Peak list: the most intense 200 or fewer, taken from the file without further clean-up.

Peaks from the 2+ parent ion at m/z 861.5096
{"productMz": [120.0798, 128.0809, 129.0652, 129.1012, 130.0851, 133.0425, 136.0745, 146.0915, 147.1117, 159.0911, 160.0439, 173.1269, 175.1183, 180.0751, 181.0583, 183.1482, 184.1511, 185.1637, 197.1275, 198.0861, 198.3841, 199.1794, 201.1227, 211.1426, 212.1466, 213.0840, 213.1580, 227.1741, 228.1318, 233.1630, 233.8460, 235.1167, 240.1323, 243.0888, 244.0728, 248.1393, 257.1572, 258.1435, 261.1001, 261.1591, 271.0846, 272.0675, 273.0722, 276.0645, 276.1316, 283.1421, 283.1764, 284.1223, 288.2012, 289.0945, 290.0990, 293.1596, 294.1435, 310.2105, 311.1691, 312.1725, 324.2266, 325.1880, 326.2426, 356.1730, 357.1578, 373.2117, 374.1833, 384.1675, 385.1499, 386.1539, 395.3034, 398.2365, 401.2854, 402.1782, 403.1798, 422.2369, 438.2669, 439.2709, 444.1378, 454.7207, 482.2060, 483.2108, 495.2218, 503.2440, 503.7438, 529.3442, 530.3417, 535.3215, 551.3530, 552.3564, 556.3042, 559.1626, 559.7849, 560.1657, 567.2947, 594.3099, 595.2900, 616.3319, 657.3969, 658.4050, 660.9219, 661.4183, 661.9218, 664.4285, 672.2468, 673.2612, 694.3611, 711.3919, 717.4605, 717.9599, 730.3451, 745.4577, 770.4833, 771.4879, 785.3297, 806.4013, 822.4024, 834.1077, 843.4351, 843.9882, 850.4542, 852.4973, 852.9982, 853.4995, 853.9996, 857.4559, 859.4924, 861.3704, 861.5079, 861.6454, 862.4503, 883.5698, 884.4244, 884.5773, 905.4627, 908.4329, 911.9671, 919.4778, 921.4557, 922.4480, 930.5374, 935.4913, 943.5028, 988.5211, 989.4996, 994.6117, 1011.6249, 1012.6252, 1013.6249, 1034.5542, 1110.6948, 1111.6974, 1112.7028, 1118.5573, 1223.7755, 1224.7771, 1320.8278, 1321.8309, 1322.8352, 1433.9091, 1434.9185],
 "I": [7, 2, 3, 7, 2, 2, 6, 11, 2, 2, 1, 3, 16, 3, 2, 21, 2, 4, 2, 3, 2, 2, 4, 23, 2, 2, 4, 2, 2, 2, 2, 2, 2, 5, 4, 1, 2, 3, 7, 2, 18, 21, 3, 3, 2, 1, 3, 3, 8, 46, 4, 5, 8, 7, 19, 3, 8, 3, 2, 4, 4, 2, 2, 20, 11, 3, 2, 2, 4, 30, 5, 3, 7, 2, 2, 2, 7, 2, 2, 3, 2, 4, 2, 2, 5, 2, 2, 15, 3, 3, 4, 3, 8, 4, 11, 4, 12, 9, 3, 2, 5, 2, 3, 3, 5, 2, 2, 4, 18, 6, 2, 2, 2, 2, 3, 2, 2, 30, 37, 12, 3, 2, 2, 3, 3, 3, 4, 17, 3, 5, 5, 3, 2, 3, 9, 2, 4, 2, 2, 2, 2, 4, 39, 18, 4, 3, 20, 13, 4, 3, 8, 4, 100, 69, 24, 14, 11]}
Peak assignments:
175.1183 → y_1 +R
288.2012 → y_2 +L
401.2854 → y_3 +L
529.3442 → y_4 +Q
657.3969 → y_5 +Q
770.4833 → y_6 +I
883.5698 → y_7 +L
1011.6249 → y_8 +Q
1110.6948 → y_9 +V
1223.7755 → y_10 +L
1320.8278 → y_11 +P
660.9219 → y_11(2+)
1433.9091 → y_12 +L
717.4605 → y_12(2+)
289.0945 → b_2 +QC[Carbamidomethyl]
402.1782 → b_3 +L
271.0846 → b_2-H2O
272.0675 → b_2-NH3
384.1675 → b_3-H2O
385.1499 → b_3-NH3
482.2060 → b_4-NH3
594.3099 → b_5-H2O
595.2900 → b_5-NH3
694.3611 → b_6-NH3
935.4913 → b_8-NH3
261.1001 → a_2
374.1833 → a_3
852.4973 → precursor-H2O(2+)
852.9982 → precursor-NH3(2+)
861.5079 → precursor(2+)
183.1482 → int LP-CO
185.1637 → int LV-CO
199.1794 → int LI-CO
211.1426 → int LP
213.1580 → int LV
227.1741 → int LI
228.1318 → int VQ
310.2105 → int PLV
324.2266 → int LPL
438.2669 → int PLVQ
551.3530 → int PLVQL
664.4285 → int PLVQLI
133.0425 → C(cam) immonium
184.1511 → int LP-CO iso1
212.1466 → int LP iso1
273.0722 → b_2-NH3 iso1
290.0990 → b_2 iso1
386.1539 → b_3-NH3 iso1
403.1798 → b_3 iso1
439.2709 → int PLVQ iso1
483.2108 → b_4-NH3 iso1
530.3417 → y_4 iso1
552.3564 → int PLVQL iso1
658.4050 → y_5 iso1
661.4183 → y_11(2+) iso1
661.9218 → y_11(2+) iso2
717.9599 → y_12(2+) iso1
771.4879 → y_6 iso1
853.4995 → precursor-NH3(2+) iso1
853.9996 → precursor-NH3(2+) iso2
884.5773 → y_7 iso1
1012.6252 → y_8 iso1
1013.6249 → y_8 iso2
1111.6974 → y_9 iso1
1112.7028 → y_9 iso2
1224.7771 → y_10 iso1
1321.8309 → y_11 iso1
1322.8352 → y_11 iso2
1434.9185 → y_12 iso1
Matches:
1) QC[Carbamidomethyl]LPLVQLIQQLLR [almost certain]
Modified residues: carbamidomethylation on C2 | Formula: C77H136N22O20S | Share of listed intensity explained: 74% | Cleavages seen: 12 of 13 | Measured neutral mass: 1721.005 Da

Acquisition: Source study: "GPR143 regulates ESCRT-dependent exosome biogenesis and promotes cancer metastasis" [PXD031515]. The sample originates from Homo sapiens. Tandem mass spectra were obtained on Q Exactive.